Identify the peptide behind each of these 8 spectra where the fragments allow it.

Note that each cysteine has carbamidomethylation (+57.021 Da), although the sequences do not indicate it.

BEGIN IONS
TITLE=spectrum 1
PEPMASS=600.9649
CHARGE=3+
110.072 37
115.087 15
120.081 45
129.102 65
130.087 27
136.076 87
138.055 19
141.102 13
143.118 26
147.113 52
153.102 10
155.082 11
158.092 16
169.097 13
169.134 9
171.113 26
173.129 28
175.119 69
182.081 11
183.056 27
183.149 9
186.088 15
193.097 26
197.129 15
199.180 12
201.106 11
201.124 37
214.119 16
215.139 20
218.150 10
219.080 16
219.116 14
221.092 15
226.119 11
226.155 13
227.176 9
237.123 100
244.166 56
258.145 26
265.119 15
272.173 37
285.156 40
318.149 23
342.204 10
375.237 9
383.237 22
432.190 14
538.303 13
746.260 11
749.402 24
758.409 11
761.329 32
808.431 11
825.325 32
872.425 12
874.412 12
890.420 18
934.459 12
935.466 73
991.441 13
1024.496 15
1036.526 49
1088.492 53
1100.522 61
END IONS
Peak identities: 147.113 y1 +K, 383.237 y3 +HV, 872.425 y7, 1100.522 y9 +PM, 171.113 b2 +VA, 318.149 b3 +M[Oxidation], 129.102 y1-H2O, 130.087 y1-NH3, 808.431 y7-CH4SO, 1036.526 y9-CH4SO, 153.102 b2-H2O, 538.303 b6-CH4SO, 143.118 a2, 110.072 immonium H
Rank 1: VAM[Oxidation]VNAVPMNM[Oxidation]LDHVK (confidence 80%) or VAM[Oxidation]VNAVPM[Oxidation]NMLDHVK (confidence 5%)
These differ only in where the modification sits.

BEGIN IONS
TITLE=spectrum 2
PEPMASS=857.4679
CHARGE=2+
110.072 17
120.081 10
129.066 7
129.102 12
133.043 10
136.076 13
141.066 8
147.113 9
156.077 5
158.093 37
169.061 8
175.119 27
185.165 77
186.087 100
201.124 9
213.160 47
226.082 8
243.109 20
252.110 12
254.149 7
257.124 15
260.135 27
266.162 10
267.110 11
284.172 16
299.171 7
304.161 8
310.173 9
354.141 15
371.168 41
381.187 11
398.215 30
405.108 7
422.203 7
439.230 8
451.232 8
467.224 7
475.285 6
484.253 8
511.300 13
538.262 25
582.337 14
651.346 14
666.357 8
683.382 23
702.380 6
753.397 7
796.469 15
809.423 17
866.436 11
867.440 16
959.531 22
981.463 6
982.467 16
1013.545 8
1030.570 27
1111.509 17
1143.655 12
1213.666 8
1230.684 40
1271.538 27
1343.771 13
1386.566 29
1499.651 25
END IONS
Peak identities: 147.113 y1 +K, 284.172 y2 +H, 398.215 y3 +N, 511.300 y4 +I, 582.337 y5 +A, 683.382 y6 +T, 796.469 y7 +L, 959.531 y8 +Y, 1030.570 y9 +A, 1143.655 y10 +L, 1230.684 y11 +S, 1343.771 y12 +I, 186.087 b2 +NA, 243.109 b3 +G, 371.168 b4 +Q, 484.253 b5 +I, 129.102 y1-H2O, 266.162 y2-H2O, 381.187 y3-NH3, 1213.666 y11-NH3, 169.061 b2-NH3, 226.082 b3-NH3, 354.141 b4-NH3, 467.224 b5-NH3, 666.357 b7-H2O, 1013.545 b10-H2O, 158.093 a2, 129.066 internal AG, 201.124 internal IS, 252.110 internal NH, 257.124 internal AGQ, 299.171 internal GQI, 110.072 immonium H, 136.076 immonium Y
Rank 1: NAGQISLAYLTAINHK (confidence 99%)

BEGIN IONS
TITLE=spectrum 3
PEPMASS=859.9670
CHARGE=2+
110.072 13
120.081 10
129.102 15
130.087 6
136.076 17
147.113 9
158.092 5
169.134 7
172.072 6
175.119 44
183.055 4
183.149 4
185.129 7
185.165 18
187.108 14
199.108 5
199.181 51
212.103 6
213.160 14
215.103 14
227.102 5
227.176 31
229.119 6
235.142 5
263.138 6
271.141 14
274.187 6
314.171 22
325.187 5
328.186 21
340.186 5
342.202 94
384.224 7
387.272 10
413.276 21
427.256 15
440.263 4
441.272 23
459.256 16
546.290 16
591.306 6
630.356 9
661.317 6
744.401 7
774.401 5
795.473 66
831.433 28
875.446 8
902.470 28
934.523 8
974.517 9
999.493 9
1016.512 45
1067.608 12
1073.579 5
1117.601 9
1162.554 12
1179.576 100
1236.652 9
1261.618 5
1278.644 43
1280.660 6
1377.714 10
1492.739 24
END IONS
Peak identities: 147.113 y1 +K, 459.256 y4 +PNT, 546.290 y5 +S, 661.317 y6 +D, 774.401 y7 +L, 875.446 y8 +T, 974.517 y9 +V, 1073.579 y10 +V, 1236.652 y11 +Y, 213.160 b2 +IV, 384.224 b4 +NG, 129.102 y1-H2O, 130.087 y1-NH3, 185.165 a2, 136.076 immonium Y
Rank 1: IVNGVYVVTLDSPNTK (confidence 90%)

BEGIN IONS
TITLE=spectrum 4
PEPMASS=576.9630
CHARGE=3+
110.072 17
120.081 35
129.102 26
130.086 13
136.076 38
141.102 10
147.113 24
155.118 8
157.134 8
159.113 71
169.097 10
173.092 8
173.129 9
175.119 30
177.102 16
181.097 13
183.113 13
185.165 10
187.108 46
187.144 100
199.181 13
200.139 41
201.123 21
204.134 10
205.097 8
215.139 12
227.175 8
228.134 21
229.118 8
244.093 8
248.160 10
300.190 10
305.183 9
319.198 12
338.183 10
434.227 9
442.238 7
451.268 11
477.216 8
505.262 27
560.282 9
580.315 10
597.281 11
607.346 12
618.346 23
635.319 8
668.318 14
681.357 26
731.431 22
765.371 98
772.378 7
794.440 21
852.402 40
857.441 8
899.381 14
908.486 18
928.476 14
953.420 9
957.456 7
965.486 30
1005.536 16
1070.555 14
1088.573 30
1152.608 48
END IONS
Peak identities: 147.113 y1 +K, 248.160 y2 +T, 319.198 y3 +A, 434.227 y4 +D, 505.262 y5 +A, 618.346 y6 +L, 731.431 y7 +L, 899.381 b8, 129.102 y1-H2O, 130.086 y1-NH3, 110.072 immonium H, 136.076 immonium Y
Rank 1: YPHCAVNGVLLADATK (confidence 99%)

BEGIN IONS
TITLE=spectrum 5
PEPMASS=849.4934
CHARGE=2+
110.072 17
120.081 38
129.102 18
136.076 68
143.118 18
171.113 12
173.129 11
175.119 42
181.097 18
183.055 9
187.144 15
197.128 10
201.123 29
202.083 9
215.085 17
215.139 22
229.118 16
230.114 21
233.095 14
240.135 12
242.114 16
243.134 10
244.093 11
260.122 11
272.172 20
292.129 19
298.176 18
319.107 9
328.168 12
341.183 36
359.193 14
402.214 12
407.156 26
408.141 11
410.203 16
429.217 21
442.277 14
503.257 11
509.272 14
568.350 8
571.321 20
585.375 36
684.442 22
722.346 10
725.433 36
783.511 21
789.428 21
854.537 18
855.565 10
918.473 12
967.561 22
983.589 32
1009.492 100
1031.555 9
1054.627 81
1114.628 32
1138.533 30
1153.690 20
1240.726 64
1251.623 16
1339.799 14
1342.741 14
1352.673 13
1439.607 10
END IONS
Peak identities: 175.119 y1 +R, 585.375 y5, 684.442 y6 +V, 783.511 y7 +V, 983.589 y9 +EA, 1054.627 y10 +A, 1153.690 y11 +V, 1240.726 y12 +S, 1339.799 y13 +V, 201.123 b2 +VT, 359.193 b4 +GT, 568.350 y5-NH3, 240.135 b3-H2O, 341.183 b4-H2O, 173.129 a2, 242.114 internal TGT-H2O, 260.122 internal TGT, 298.176 internal PSL
Rank 1: VTGTVSVAEAVVPSLLR (confidence 99%)

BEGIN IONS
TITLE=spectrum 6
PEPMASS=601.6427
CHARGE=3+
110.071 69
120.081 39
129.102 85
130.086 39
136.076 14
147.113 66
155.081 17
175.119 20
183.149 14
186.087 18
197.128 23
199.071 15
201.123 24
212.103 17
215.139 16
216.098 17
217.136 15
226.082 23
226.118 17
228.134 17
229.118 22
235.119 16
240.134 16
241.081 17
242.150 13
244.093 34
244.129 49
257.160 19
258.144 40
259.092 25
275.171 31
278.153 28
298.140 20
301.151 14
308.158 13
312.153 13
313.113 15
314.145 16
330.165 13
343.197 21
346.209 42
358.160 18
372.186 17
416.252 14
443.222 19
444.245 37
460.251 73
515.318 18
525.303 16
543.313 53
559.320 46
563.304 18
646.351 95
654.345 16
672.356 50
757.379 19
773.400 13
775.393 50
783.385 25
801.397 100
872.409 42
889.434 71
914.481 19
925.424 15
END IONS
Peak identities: 147.113 y1 +K, 275.171 y2 +Q, 346.209 y3 +A, 460.251 y4 +N, 559.320 y5 +V, 646.351 y6 +S, 775.393 y7 +E, 889.434 y8 +N, 244.129 b2 +KD, 444.245 b4 +TV, 543.313 b5 +V, 672.356 b6 +E, 801.397 b7 +E, 914.481 b8 +I, 129.102 y1-H2O, 130.086 y1-NH3, 257.160 y2-H2O, 258.144 y2-NH3, 443.222 y4-NH3, 757.379 y7-H2O, 872.409 y8-NH3, 226.118 b2-H2O, 525.303 b5-H2O, 654.345 b6-H2O, 783.385 b7-H2O, 416.252 a4, 515.318 a5, 773.400 a7, 186.087 internal NA, 201.123 internal TV, 216.098 internal NE-CO, 226.082 internal NE-H2O, 228.134 internal IN, 229.118 internal VE, 241.081 internal EE-H2O, 244.093 internal NE, 259.092 internal EE, 301.151 internal SVN, 314.145 internal NAQ, 358.160 internal VEE, 372.186 internal SVNA
Rank 1: KDTVVEEINESVNAQK (confidence 99%)

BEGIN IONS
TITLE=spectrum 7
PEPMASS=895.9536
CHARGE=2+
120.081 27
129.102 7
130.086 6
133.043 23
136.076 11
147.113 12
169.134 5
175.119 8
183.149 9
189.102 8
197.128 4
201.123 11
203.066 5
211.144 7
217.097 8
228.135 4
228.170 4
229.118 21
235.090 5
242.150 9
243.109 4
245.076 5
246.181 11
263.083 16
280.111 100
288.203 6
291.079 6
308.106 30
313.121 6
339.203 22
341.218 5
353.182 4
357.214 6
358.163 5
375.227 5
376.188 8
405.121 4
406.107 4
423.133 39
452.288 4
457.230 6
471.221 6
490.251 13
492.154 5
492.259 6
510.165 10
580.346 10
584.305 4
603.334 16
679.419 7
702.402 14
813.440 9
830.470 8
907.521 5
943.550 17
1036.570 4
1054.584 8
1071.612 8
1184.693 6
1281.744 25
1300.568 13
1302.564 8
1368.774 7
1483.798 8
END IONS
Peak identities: 147.113 y1 +K, 246.181 y2 +V, 375.227 y3 +E, 490.251 y4 +D, 603.334 y5 +L, 702.402 y6 +V, 830.470 y7 +Q, 943.550 y8 +L, 1071.612 y9 +Q, 1184.693 y10 +L, 1281.744 y11 +P, 1368.774 y12 +S, 1483.798 y13 +D, 308.106 b2 +CF, 423.133 b3 +D, 510.165 b4 +S, 129.102 y1-H2O, 130.086 y1-NH3, 228.170 y2-H2O, 357.214 y3-H2O, 813.440 y7-NH3, 1054.584 y9-NH3, 405.121 b3-H2O, 492.154 b4-H2O, 133.043 a1, 280.111 a2, 183.149 internal PL-CO, 201.123 internal LD-CO, 203.066 internal DS, 211.144 internal PL, 228.135 internal QV, 229.118 internal LD, 242.150 internal LQ, 245.076 internal DE, 339.203 internal PLQ, 341.218 internal LQV, 358.163 internal LDE, 452.288 internal PLQL, 457.230 internal VLDE, 580.346 internal PLQLQ, 679.419 internal PLQLQV, 120.081 immonium F
Rank 1: CFDSPLQLQVLDEVK (confidence 99%)

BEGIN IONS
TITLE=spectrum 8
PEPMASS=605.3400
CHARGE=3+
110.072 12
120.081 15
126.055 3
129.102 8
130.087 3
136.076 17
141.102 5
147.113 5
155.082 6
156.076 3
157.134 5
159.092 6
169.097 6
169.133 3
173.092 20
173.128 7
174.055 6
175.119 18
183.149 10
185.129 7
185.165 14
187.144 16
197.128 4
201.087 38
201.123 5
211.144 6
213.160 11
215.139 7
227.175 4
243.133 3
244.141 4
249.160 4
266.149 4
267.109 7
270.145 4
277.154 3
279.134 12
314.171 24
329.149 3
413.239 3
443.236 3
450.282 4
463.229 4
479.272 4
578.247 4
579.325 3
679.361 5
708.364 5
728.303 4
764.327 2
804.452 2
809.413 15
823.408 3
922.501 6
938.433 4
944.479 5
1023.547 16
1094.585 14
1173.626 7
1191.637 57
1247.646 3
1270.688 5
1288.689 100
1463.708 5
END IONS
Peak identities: 175.119 y1 +R, 450.282 y3 +FK, 579.325 y4 +E, 708.364 y5 +E, 809.413 y6 +T, 922.501 y7 +I, 1023.547 y8 +T, 1094.585 y9 +A, 1191.637 y10 +P, 1288.689 y11 +P, 201.087 b2 +AE, 314.171 b3 +L, 413.239 b4 +V, 1173.626 y10-H2O, 1270.688 y11-H2O, 173.092 a2, 141.102 internal PA-CO, 169.097 internal PA, 183.149 internal LP-CO, 185.165 internal LV-CO, 187.144 internal TI-CO, 197.128 internal TI-H2O, 211.144 internal LP, 213.160 internal LV, 215.139 internal TI, 243.133 internal EL, 266.149 internal PPA, 270.145 internal PAT, 120.081 immonium F
Rank 1: AELVLPPATITEEFKR (confidence 99%)

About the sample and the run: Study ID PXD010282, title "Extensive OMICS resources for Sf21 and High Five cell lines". The study covers Spodoptera frugiperda and Trichoplusia ni. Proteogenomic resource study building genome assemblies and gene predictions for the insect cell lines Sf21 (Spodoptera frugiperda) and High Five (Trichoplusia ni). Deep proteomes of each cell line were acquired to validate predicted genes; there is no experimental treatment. Digestion enzyme: trypsin. The software merged each recognised isotope cluster into one peak at charge 1.